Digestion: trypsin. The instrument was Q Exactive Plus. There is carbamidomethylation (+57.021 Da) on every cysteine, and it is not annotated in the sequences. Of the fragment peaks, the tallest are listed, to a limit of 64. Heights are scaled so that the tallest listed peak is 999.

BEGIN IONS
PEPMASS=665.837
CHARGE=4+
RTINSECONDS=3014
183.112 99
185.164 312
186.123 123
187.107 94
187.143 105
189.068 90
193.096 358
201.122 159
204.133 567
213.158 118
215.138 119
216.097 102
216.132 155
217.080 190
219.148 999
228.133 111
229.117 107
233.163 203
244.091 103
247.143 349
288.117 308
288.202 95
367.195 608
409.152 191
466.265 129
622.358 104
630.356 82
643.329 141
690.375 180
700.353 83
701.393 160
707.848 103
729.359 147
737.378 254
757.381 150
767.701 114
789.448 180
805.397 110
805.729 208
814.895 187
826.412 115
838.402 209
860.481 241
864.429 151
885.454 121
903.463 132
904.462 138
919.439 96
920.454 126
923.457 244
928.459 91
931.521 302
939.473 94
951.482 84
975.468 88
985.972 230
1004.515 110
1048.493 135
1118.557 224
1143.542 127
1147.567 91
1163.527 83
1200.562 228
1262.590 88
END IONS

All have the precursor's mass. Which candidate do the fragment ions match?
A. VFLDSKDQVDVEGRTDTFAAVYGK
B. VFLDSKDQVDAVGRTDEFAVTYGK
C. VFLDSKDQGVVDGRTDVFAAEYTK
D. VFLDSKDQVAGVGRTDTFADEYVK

Pick A, VFLDSKDQVDVEGRTDTFAAVYGK.

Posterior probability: 99%
Peak assignments:
y2-H2O+	186.123
y2-NH3+	187.107
internal LD-CO	201.122
y2+	204.133
internal DQ-CO	216.097
internal SK	216.132
internal TD	217.080
a2+	219.148
internal QV	228.133
internal LD	229.117
internal DQ	244.091
b2+	247.143
y3+	367.195
y4+	466.265
y12++	643.329
b6+	690.375
y19+++	700.353
y13++	707.848
y20+++	729.359
y14++	757.381
y21+++	767.701
y15++	814.895
y16++	864.429
y17++	928.459
y18++	985.972
b10+	1147.567